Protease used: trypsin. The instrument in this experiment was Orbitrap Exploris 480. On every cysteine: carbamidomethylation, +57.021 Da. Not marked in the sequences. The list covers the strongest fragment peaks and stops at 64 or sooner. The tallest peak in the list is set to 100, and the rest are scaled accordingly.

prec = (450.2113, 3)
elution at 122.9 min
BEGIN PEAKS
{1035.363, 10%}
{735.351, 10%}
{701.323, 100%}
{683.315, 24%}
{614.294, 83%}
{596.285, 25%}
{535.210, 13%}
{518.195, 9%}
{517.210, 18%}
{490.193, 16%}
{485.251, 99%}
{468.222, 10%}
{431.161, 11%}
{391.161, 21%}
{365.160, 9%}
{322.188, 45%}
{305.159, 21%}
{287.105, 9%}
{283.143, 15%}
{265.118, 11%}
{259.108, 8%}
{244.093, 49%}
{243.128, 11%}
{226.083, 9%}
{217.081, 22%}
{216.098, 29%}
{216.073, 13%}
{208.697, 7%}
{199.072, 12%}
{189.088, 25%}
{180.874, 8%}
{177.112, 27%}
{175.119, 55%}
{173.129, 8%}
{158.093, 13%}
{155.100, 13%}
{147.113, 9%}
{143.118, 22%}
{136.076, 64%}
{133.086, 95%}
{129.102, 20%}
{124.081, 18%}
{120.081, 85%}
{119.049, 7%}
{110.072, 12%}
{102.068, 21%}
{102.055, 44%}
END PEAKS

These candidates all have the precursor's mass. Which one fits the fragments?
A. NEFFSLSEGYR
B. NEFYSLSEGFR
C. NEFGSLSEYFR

C; NEFGSLSEYFR.

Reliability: 99%
Peak annotations: 175.119 -> y1 | 322.188 -> y2 | 485.251 -> y3 | 243.128 -> y3++ | 614.294 -> y4 | 701.323 -> y5 | 244.093 -> b2 | 391.161 -> b3 | 535.210 -> b5 | 158.093 -> y1-NH3 | 305.159 -> y2-NH3 | 468.222 -> y3-NH3 | 596.285 -> y4-H2O | 683.315 -> y5-H2O | 226.083 -> b2-H2O | 216.098 -> a2 | 189.088 -> int. SE-CO | 199.072 -> int. SE-H2O | 217.081 -> int. SE | 102.055 -> imm. E | 120.081 -> imm. F | 136.076 -> imm. Y